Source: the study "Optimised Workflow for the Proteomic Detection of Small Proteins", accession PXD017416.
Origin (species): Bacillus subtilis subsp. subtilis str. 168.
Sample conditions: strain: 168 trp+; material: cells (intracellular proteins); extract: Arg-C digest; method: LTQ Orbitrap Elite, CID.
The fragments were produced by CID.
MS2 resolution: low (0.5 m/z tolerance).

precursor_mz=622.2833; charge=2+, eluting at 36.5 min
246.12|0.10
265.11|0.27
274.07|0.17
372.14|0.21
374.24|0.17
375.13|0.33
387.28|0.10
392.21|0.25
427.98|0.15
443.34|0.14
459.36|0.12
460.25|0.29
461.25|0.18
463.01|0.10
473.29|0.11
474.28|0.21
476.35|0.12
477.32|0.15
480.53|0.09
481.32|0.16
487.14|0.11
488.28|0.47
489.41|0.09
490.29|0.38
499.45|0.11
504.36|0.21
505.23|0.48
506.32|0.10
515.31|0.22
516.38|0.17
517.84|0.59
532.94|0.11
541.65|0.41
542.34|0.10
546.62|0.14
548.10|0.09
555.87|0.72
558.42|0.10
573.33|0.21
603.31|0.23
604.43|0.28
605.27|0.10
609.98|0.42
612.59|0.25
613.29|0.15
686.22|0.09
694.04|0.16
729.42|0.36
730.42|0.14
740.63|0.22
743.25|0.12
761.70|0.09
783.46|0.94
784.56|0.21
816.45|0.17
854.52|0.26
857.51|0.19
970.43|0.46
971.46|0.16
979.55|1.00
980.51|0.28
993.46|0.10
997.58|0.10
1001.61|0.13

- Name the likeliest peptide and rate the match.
  IC[Carbamidomethyl]LKDVSYMD
P(correct): 0.99
Lower-ranked matches: nothing close

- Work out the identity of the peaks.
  {"a2": 246.12, "y2": 265.11, "b2": 274.07, "b3": 387.28, "b8++": 490.29, "b4": 515.31, "b9++": 555.87, "b6 or y6": 729.42, "b7": 816.45, "y7": 857.51, "y8": 970.43, "y8 M+1": 971.46, "b8": 979.55, "b8 M+1": 980.51}